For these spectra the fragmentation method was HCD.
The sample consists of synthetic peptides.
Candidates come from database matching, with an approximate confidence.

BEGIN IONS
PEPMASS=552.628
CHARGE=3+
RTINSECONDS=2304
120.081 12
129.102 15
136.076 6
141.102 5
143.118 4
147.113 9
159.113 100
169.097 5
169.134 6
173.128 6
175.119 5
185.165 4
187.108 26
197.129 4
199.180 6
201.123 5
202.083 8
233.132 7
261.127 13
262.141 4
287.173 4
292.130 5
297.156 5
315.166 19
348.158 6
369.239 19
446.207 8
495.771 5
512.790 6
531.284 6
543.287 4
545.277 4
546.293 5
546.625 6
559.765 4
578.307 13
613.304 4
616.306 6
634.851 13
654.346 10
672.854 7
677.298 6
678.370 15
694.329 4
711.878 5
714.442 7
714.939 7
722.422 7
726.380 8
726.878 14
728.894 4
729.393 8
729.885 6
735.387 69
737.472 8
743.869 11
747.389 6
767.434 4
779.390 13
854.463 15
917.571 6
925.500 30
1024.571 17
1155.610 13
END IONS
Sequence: SVNSLMVASLTYKDK
ID confidence: 99%
Calculated mass: 1654.8600 Da
Intensity explained: 65%
Ions assigned:
- y1-H2O, 129.102
- Imm-Y, 136.076
- y1, 147.113
- a2, 159.113
- b2-H2O, 169.097
- int(SL-CO), 173.128
- b2, 187.108
- int(SL), 201.123
- int(NS), 202.083
- y2, 262.141
- int(NSL-H2O), 297.156
- int(NSL), 315.166
- int(NSLM), 446.207
- y9 2+, 512.790
- prec-H2O 3+, 546.625
- y10 2+, 578.307
- y11 2+, 634.851
- y5, 654.346
- y12 2+, 678.370
- y13-H2O 2+, 726.380
- y13-NH3 2+, 726.878
- y13 2+, 735.387
- y6, 767.434
- y7, 854.463
- y8, 925.500
- y9, 1024.571
- y10, 1155.610